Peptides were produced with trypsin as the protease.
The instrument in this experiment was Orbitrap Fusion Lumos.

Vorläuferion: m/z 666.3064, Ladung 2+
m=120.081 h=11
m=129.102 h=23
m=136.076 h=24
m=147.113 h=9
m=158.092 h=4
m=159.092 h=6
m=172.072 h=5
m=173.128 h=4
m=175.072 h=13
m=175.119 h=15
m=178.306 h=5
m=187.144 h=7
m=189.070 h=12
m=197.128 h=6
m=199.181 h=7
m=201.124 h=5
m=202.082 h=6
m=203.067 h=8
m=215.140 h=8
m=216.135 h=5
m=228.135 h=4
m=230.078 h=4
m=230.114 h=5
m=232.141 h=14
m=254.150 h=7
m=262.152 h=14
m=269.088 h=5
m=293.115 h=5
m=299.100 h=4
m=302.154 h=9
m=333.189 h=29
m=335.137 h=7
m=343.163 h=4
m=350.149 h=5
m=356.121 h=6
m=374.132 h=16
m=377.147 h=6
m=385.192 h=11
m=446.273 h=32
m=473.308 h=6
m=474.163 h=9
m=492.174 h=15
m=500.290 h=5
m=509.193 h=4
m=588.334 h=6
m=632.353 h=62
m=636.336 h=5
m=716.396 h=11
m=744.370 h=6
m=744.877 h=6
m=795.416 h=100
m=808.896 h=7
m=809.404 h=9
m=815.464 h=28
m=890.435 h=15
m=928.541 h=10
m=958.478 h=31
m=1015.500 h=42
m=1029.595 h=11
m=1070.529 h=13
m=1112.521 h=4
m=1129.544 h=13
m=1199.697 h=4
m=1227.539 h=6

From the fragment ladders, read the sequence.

Converting the precursor at m/z 666.3064 (2+) to neutral mass gives 1330.598 Da.

y ions: C-terminus first, starting mass water plus a proton (19.018):
y1 175.119: +156.101 = R
y2 232.141: +57.022 = G
y3 333.189: +101.048 = T
y4 446.273: +113.084 = L/I
y5 632.353: +186.080 = W
y6 795.416: +163.063 = Y
y7 958.478: +163.062 = Y
y8 1015.500: +57.022 = G
y9 1129.544: +114.044 = N
End of the y ladder to MH+: 202.06 = a gap, perhaps A + M, or C + V, or D + S

Series: b; read from: N-terminus; start: a proton (1.007):
b2 203.067: +202.060 = a gap, perhaps A + M, or C + V, or D + S
b4 374.132: +171.065 = a gap, perhaps G + N

The steps fix [gap 202.060]NGYYWLTGR, where a mass stands for residues that they leave open. Leu and Ile weigh the same, so both are written L.

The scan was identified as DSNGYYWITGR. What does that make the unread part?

202.060: DS, 202.059 by calculation
Its calculated mass is 1330.594 Da, and the precursor gives 1330.598.

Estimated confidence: almost certain
Peaks accounted for:
ion	m/z
y1+	175.119
y2+	232.141
y3+	333.189
y4+	446.273
y5+	632.353
y6+	795.416
y7+	958.478
y8+	1015.500
y9+	1129.544
b2+	203.067
b4+	374.132
y1-NH3+	158.092
y9-NH3+	1112.521
b3-H2O+	299.100
b4-H2O+	356.121
a2+	175.072
int. NG	172.072
int. IT-CO	187.144
int. IT-H2O	197.128
int. SN	202.082
int. IT	215.140
int. NGY	335.137
int. YW	350.149
immonium Y	136.076
immonium W	159.092